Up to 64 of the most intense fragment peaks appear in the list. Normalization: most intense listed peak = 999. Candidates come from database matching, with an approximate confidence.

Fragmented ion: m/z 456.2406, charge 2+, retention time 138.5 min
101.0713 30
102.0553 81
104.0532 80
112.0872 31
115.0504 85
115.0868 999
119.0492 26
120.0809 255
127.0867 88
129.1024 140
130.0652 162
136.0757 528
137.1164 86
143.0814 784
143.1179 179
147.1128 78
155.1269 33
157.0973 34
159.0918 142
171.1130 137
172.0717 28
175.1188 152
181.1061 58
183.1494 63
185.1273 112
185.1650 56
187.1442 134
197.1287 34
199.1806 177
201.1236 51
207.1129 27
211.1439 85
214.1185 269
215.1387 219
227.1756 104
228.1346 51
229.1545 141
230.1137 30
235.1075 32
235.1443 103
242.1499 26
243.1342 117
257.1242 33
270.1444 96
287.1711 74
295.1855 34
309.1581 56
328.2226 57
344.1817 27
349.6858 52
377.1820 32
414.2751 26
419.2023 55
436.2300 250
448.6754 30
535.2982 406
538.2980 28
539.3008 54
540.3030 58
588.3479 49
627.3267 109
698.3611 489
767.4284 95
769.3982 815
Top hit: [Carbamyl]-VAYVNFR
Est. probability: 95%
Other contenders: none close
PTMs: carbamylation on the N-terminus; Precursor error: +0.6 ppm; Bonds covered: 5 of 6; Source protein: Putative RNA-binding protein 15B (RBM15B, Q8NDT2); Location: 182-188; Organism: Homo sapiens; Neutral mass: 910.467 Da
Peak assignments:
* 175.1188 = y1+
* 436.2300 = y3+
* 535.2982 = y4+
* 698.3611 = y5+
* 349.6858 = y5++
* 769.3982 = y6+
* 143.0814 = b1+
* 214.1185 = b2+
* 377.1820 = b3+
* 419.2023 = y3-NH3+
* 115.0868 = a1+
* 207.1129 = int. AY-CO
* 235.1075 = int. AY
* 112.0872 = imm R-NH3
* 120.0809 = imm F
* 136.0757 = imm Y

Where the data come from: The sample is from Homo sapiens. Proteins were digested with trypsin. Dissociation method: HCD.